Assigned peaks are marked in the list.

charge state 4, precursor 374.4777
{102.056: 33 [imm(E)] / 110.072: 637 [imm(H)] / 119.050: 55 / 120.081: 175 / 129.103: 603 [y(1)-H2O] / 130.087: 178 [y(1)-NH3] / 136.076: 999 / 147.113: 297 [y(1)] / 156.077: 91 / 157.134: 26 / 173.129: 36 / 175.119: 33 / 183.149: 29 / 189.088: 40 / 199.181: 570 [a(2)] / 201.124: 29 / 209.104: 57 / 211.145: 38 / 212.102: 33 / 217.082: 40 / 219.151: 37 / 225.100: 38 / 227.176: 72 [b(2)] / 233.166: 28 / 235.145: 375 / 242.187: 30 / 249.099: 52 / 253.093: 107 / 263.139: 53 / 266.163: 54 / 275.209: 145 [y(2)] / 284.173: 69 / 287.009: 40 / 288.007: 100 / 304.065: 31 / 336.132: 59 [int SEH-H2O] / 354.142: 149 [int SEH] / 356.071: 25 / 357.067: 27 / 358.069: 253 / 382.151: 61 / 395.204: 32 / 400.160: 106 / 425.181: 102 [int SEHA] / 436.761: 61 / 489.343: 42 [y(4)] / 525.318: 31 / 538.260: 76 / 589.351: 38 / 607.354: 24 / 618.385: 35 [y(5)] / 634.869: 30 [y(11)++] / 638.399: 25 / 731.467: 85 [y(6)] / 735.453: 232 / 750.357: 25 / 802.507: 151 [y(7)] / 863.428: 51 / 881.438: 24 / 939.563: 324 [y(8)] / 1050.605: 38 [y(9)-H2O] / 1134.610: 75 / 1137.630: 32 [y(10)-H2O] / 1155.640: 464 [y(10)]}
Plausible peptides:
1. LIISEHALETIKK (0.99)
Modified residues: none | Formula: C68H119N17O20 | Calculated monoisotopic mass: 1493.8817 Da | Mass error: -0.0 ppm | Bond coverage: 9 of 12 | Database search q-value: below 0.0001 | Protein match: Adapter protein MecA 1 (mecA, P37958) | Position in protein: 202-214

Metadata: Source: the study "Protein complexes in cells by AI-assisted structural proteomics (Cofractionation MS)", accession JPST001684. The sample under study is from Bacillus subtilis subsp. subtilis str. 168. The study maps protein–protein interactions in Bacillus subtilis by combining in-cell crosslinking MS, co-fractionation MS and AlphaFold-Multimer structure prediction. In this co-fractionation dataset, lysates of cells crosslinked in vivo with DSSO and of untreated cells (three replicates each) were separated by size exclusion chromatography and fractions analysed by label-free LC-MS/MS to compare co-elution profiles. Proteins were digested with trypsin. Source instrument: Q Exactive.